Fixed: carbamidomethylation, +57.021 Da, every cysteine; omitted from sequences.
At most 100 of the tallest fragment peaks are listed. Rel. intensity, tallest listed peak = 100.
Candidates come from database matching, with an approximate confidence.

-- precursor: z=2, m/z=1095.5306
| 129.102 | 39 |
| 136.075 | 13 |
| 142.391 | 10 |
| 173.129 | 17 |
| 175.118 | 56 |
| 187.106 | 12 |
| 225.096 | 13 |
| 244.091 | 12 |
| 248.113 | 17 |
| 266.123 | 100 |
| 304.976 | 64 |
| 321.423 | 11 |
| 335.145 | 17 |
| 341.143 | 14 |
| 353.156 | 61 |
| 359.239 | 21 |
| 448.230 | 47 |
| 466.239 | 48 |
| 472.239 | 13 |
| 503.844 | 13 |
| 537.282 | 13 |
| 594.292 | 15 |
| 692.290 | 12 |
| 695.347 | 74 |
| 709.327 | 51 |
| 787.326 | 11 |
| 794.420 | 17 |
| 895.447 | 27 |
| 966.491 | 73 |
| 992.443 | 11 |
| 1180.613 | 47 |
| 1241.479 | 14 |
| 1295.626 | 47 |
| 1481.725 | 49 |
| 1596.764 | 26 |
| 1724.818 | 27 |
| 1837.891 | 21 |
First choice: AGHSLQDWDTIATVGTGTFGR
ID confidence: 99%
Mods: none
Elemental formula: C95H144N28O32
Theoretical neutral mass: 2189.0501 Da
Precursor mass error: -1.6 ppm
Bond coverage: 12 of 20
Protein's organism: Mus musculus
Residues the ladder does not order: A1-H3, W8-D9, T10-I11, G15-T16, G17-G20
Peak identities: 175.118 = y1, 225.096 = internal HS, 244.091 = internal QD, 248.113 = b3-H2O, 266.123 = b3, 335.145 = b4-H2O, 353.156 = b4, 448.230 = b5-H2O, 466.239 = b5, 537.282 = y5, 594.292 = b6, 692.290 = b7-NH3, 695.347 = y7, 709.327 = b7, 794.420 = y8, 895.447 = y9, 966.491 = y10, 1180.613 = y12, 1295.626 = b12, 1481.725 = y14, 1596.764 = y15, 1724.818 = y16, 1837.891 = y17

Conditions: In terms of species, the sample is from Mus musculus. Conditions of this sample: material: male germ cells; fraction: fraction 4. Enzymatic digestion was performed using trypsin. MS instrument: Q Exactive HF | fragmentation: HCD.